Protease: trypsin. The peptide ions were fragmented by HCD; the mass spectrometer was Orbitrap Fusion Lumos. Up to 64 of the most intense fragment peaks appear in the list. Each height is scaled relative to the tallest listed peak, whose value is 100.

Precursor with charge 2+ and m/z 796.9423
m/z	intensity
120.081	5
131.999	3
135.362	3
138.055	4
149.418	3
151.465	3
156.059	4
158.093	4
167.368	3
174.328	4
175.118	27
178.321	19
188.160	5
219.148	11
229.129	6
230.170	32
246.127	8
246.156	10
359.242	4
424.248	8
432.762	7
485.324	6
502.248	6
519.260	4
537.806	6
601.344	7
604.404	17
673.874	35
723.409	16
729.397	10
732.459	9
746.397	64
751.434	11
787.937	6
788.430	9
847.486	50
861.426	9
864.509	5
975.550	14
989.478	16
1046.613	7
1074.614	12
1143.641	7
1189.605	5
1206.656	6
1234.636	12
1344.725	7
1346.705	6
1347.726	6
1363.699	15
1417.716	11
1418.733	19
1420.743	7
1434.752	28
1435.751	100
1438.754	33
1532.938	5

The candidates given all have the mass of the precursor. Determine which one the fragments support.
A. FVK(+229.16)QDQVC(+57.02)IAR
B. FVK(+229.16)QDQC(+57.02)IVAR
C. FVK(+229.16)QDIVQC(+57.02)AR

Answer: A

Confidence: almost certain, 99%
Labelled peaks:
120.081	immonium F
158.093	y1-NH3
175.118	y1
219.148	a2
229.129	y2-NH3
230.170	tag ion
246.156	y2
359.242	y3
424.248	b5^2+
502.248	y4-NH3
537.806	b7^2+
604.404	b3
673.874	y9^2+
723.409	y10^2+
732.459	b4
746.397	y6
787.937	precursor-H2O^2+
788.430	precursor-NH3^2+
847.486	b5
861.426	y7
975.550	b6
989.478	y8
1046.613	a7
1074.614	b7
1206.656	a8
1234.636	b8
1347.726	b9